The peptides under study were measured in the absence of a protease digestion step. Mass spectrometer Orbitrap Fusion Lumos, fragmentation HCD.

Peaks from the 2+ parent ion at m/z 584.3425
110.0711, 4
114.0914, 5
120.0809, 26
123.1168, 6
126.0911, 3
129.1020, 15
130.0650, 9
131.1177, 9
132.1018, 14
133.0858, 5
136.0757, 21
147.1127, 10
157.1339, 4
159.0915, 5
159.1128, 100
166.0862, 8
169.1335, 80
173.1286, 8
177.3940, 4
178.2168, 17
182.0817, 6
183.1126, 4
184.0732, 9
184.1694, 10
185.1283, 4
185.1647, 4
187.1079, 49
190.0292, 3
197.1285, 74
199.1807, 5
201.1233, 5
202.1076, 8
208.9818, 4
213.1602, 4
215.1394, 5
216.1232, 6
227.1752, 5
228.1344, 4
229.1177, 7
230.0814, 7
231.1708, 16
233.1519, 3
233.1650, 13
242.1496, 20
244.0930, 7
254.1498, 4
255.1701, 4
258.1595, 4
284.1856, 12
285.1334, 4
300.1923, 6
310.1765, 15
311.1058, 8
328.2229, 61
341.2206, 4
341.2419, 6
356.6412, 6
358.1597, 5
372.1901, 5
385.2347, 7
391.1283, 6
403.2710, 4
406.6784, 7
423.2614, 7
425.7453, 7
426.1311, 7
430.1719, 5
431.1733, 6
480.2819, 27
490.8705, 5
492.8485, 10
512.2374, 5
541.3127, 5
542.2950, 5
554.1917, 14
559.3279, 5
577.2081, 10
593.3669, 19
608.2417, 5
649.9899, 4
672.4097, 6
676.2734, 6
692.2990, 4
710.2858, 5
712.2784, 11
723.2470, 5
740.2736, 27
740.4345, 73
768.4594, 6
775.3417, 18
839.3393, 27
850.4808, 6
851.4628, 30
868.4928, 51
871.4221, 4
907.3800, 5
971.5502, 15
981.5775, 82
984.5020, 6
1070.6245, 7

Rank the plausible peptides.
SVLQFLGLYK (confidence 0.99)

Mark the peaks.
{"immonium F": 120.0809, "y1-H2O": 129.1020, "immonium Y": 136.0757, "y1": 147.1127, "a2": 159.1128, "b2": 187.1079, "b3": 300.1923, "y2": 310.1765, "internal-VLQ": 341.2206, "y3": 423.2614, "y4": 480.2819, "y5": 593.3669, "y6": 740.4345, "y7-NH3": 851.4628, "y7": 868.4928, "y8": 981.5775}
Looks chimeric with: YM[Oxidation]DQWVPVI [z=2] - y1 132.1018, y2 231.1708, b2 311.1058, y3 328.2229, b3 426.1311, b4 554.1917, b5 740.2736, b6 839.3393